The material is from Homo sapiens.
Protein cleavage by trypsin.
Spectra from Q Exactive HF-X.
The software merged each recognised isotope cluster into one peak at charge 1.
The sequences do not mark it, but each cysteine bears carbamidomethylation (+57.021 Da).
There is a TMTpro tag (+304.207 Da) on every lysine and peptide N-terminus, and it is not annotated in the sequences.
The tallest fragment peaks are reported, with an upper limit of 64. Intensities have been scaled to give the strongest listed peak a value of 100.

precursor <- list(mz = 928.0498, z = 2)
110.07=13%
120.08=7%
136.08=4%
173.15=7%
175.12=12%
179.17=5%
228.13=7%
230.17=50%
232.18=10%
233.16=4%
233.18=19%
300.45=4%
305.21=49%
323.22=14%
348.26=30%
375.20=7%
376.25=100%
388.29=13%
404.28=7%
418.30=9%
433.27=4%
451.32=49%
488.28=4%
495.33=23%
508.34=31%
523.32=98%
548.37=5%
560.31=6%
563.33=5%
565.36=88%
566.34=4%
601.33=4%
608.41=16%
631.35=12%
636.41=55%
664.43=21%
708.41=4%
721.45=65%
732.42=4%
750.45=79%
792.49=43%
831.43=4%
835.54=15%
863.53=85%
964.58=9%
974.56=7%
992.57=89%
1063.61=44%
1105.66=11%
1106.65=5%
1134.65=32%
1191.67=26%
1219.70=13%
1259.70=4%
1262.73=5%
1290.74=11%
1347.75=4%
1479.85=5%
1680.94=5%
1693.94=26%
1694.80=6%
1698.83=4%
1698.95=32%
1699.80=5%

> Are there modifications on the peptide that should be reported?
None.

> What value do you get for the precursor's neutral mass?
It is 1854.085 Da, since (m/z − 1.00728) × 2 gives that value.

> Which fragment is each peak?
451.32 is y(1) +K, 508.34 is y(2) +G, 565.36 is y(3) +G, 664.43 is y(4) +V, 721.45 is y(5) +G, 792.49 is y(6) +A, 1105.66 is y(9) +LEA, 1219.70 is y(10) +N, 1479.85 is y(12) +FI, 376.25 is b(1) +A, 523.32 is b(2) +F, 636.41 is b(3) +I, 750.45 is b(4) +N, 863.53 is b(5) +L, 992.57 is b(6) +E, 1063.61 is b(7) +A, 1134.65 is b(8) +A, 1191.67 is b(9) +G, 1290.74 is b(10) +V, 1347.75 is b(11) +G, 488.28 is y(8)-NH3(2+), 974.56 is b(6)-H2O, 348.26 is a(1), 495.33 is a(2), 608.41 is a(3), 835.54 is a(5), 964.58 is a(6), 228.13 is int IN, 375.20 is int FIN, 120.08 is Imm-F, 305.21 is whole tag

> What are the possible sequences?
AFINLEAAGVGGK - 99%

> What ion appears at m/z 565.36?
m/z 565.36 is assigned as y(3), that is, the last 3 residues (GGK), charge 1+.